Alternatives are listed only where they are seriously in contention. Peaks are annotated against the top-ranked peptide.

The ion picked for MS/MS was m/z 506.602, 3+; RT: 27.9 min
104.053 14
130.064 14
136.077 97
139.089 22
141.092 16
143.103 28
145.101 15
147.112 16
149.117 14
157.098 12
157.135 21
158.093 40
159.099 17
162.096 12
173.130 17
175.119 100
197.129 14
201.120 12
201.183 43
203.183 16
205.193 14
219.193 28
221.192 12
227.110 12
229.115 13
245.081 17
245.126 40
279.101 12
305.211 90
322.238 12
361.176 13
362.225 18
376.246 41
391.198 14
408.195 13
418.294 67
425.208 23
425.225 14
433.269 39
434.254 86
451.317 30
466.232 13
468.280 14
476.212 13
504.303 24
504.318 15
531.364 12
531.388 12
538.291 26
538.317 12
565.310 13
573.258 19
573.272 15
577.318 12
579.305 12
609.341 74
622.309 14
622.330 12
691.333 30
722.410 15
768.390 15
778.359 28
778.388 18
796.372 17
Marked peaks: imm M at 104.053 | imm Y at 136.077 | y1-NH3 at 158.093 | y1 at 175.119 | y2-NH3 at 245.126 | cleaved tag at 305.211 | y3 at 425.208 | b1 at 434.254 | y4 at 538.291 | b3 at 622.309 | b4-H2O at 691.333 | y6 at 722.410 | b5-H2O at 778.359 | b5 at 796.372
Sequences that fit:
1. (+304.21)-EMGSSIALYSR | 99%
Monoisotopic mass: 1516.7862 Da
Share of listed intensity explained: 39%
Bonds covered: 6 of 10
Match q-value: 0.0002
Source protein: Histidine kinase/HSP90-like ATPase domain-containing protein (TRAP1, A0ABI7WSF0)
Location: 372-382
Organism: Felis catus
Precursor neutral mass: 1516.784 Da
Order taken from the database: M2-G3, I6-A7, Y9-S10

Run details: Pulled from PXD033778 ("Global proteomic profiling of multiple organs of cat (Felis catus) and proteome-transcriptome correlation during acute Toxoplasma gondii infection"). Sample from Felis catus. Conditions of this sample: time: 7 days post-infection. The enzyme used for digestion was trypsin. Instrument = TripleTOF 5600.